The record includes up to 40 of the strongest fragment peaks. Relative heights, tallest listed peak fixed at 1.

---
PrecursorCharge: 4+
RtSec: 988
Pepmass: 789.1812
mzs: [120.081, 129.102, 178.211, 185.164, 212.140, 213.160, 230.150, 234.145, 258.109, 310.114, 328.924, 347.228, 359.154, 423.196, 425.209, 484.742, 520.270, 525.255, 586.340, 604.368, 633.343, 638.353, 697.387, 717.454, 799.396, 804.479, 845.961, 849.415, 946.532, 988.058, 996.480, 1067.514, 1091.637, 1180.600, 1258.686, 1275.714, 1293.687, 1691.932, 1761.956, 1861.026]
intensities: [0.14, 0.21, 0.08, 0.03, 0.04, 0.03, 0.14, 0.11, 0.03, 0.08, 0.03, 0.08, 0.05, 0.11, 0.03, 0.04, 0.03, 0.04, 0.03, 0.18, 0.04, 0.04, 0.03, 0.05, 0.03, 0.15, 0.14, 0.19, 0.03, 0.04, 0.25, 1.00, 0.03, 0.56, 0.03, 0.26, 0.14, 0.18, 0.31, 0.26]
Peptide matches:
1. DGHLPISEFALLVAGETKPSSSLSIGSIISK (99%)
Molecular formula: C141H233N35O46
Calculated mass: 3152.6969 Da
Mass error: -0.4 ppm
Cleavages seen: 17 of 30
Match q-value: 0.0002
Observed mass: 3152.696 Da
Peak annotations: 1067.514 [b10]; 1180.600 [b11]; 1761.956 [y18]; 1861.026 [y19]; 1275.714 [y13]; 996.480 [b9]; 129.102 [y1-H2O]; 849.415 [b8]; 604.368 [y6]; 804.479 [y8]; 120.081 [immonium F]; 1293.687 [b12]; 845.961 [y17 2+]; 230.150 [internal TK]; 234.145 [y2]; 423.196 [b4]; 347.228 [y3]; 310.114 [b3]; 717.454 [y7]; 359.154 [internal AGET]; 633.343 [b6]; 212.140 [internal TK-H2O]; 525.255 [b10-H2O 2+]; 638.353 [y13 2+]; 1091.637 [y11]; 1258.686 [y13-NH3]; 185.164 [internal LV-CO]; 258.109 [internal AGE]; 425.209 [b8 2+]; 213.160 [internal LV]

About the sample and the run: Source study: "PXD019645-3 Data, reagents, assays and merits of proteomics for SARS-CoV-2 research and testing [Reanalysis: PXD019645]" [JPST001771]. Sample details: material: cells. Proteolysis: trypsin. Spectrometer: Orbitrap Fusion Lumos.